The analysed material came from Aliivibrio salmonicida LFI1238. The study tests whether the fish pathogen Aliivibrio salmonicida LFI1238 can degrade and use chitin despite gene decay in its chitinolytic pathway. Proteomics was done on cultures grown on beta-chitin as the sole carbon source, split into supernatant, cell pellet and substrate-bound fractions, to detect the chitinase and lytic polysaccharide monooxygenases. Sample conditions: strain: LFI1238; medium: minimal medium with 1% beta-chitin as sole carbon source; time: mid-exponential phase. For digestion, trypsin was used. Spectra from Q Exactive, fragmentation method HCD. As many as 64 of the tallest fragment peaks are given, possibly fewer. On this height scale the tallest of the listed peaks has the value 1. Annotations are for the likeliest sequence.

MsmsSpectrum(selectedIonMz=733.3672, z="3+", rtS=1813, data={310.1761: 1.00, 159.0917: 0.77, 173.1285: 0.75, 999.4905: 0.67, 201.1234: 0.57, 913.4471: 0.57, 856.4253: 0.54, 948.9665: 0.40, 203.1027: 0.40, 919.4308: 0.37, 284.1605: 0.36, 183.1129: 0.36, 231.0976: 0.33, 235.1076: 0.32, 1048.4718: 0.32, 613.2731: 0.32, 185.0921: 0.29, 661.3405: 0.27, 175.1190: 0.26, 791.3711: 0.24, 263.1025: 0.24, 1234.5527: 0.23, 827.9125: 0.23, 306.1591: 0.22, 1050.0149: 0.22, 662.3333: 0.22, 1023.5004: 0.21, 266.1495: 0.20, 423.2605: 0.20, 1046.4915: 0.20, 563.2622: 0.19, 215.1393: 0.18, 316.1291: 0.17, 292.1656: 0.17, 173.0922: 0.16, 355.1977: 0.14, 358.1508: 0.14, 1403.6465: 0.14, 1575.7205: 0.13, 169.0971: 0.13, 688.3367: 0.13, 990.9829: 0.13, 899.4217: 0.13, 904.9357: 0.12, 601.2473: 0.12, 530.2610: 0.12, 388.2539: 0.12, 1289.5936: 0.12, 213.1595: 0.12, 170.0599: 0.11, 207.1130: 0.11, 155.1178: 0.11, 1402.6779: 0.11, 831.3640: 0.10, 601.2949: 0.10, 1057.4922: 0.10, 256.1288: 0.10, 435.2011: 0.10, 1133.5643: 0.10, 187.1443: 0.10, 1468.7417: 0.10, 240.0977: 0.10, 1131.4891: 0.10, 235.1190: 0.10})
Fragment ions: y2 at 310.1761; imm(W) at 159.0917; a2 at 173.1285; y18^2+ at 999.4905; b2 at 201.1234; y16^2+ at 913.4471; y15^2+ at 856.4253; y17^2+ at 948.9665; TT internal at 203.1027; b3-18 at 284.1605; b2-18 at 183.1129; PS internal at 185.0921; y12^2+ at 661.3405; y14^2+ at 827.9125; y19^2+ at 1050.0149; y9 at 1023.5004; y3 at 423.2605; y2-18 at 292.1656; TA internal at 173.0922; b4-18 at 355.1977; NGW internal at 358.1508; y18-17^2+ at 990.9829; y16-17^2+ at 904.9357; PSGTEE internal at 601.2473; y13 at 1468.7417
Best candidate: VTTANGWFAARPSGTEEIYK - 0.99
Theoretical neutral mass: 2197.0804 Da | Intensity explained: 57% | Bonds covered: 11 of 19 | Taxon: Aliivibrio salmonicida | Neutral mass: 2197.080 Da
Further peaks fit a co-eluting peptide: TEWEQEVQEMR, charge 2, m/z 732.82; its peaks: y1 at 175.1190; b2 at 231.0976; y2 at 306.1591; y3 at 435.2011; y4 at 563.2622; y5 at 662.3333; y6 at 791.3711; y7 at 919.4308; y8 at 1048.4718; y9 at 1234.5527